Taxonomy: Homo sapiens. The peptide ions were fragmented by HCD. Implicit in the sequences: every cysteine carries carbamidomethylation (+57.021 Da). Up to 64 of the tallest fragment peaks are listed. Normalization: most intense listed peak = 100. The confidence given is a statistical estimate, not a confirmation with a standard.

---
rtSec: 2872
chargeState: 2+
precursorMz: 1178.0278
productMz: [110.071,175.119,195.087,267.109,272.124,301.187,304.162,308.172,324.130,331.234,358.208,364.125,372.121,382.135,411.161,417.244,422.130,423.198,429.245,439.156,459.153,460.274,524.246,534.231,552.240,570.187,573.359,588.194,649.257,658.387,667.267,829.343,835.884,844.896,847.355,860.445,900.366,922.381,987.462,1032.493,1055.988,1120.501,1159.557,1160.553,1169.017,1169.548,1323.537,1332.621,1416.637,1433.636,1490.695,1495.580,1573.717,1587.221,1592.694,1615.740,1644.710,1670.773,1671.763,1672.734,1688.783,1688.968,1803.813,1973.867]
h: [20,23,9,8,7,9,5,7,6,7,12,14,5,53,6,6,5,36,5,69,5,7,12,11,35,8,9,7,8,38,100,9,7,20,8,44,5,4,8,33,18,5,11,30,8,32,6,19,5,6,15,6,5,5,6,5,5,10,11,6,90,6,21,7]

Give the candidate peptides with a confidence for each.
- DEHGIDPTGTYHGDSDLQLER (99%)

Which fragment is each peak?
immonium H at 110.07 | y1 at 175.12 | internal-HG at 195.09 | internal-EH at 267.11 | y2 at 304.16 | internal-HGI at 308.17 | internal-EHG at 324.13 | b3-H2O at 364.13 | b3 at 382.14 | a4 at 411.16 | y3 at 417.24 | internal-HGID at 423.20 | b4 at 439.16 | a5 at 524.25 | b5-H2O at 534.23 | b5 at 552.24 | b6-H2O at 649.26 | y5 at 658.39 | b6 at 667.27 | y15-H2O^2 at 835.88 | y15^2 at 844.90 | b8-H2O at 847.36 | y7 at 860.45 | b9 at 922.38 | y18^2 at 987.46 | y9 at 1032.49 | y19^2 at 1055.99 | y20^2 at 1120.50 | parent-H2O^2 at 1169.02 | y10 at 1169.55 | y11 at 1332.62 | y12-NH3 at 1416.64 | y13 at 1490.70 | y14-H2O at 1573.72 | y15-H2O at 1670.77 | y15-NH3 at 1671.76 | y15 at 1688.78 | y16 at 1803.81

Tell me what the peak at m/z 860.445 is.
m/z 860.445 is y7: the last 7 residues (SDLQLER), charge 1+.

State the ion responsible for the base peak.
The identity of the m/z 667.267 peak is b6: the first 6 residues (DEHGID), charge 1+.

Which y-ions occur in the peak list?
y1, y2, y3, y5, y7, y9, y10, y11, y13, y15, y16, y18, y19 and y20.

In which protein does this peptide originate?
Tubulin beta-4A chain (TUBB4A, P04350), residues 26 to 46 (not unique: other genes encoding it, 1).